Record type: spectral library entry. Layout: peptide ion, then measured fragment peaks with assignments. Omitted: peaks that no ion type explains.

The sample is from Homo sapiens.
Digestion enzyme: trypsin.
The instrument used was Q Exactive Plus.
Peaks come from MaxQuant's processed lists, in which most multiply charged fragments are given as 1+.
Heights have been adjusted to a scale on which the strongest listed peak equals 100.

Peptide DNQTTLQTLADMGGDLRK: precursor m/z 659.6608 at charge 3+
  picco 101.071 int. 40 (imm. Q)
  picco 104.053 int. 8 (imm. M)
  picco 129.102 int. 19 (y1-H2O)
  picco 147.113 int. 14 (y1)
  picco 187.144 int. 13 (internal TL-CO)
  picco 202.082 int. 11 (a2)
  picco 212.066 int. 16 (b2-H2O)
  picco 213.050 int. 9 (b2-NH3)
  picco 215.138 int. 11 (internal TL)
  picco 230.077 int. 36 (b2)
  picco 230.113 int. 8 (internal QT)
  picco 242.150 int. 6 (internal LQ)
  picco 358.135 int. 13 (b3)
  picco 416.297 int. 12 (y3)
  picco 645.366 int. 50 (y6)
  picco 751.388 int. 7 (y14-NH3 2+)
  picco 776.404 int. 21 (y7)
  picco 865.939 int. 13 (y16-NH3 2+)
  picco 891.432 int. 38 (y8)
  picco 962.466 int. 42 (y9)
  picco 1075.549 int. 18 (y10)
  picco 1176.605 int. 31 (y11)
  picco 1304.665 int. 50 (y12)
  picco 1417.747 int. 60 (y13)
  picco 1518.792 int. 100 (y14)
  picco 1619.840 int. 95 (y15)
  picco 1729.890 int. 26 (y16-H2O)
Estimated probability: 99%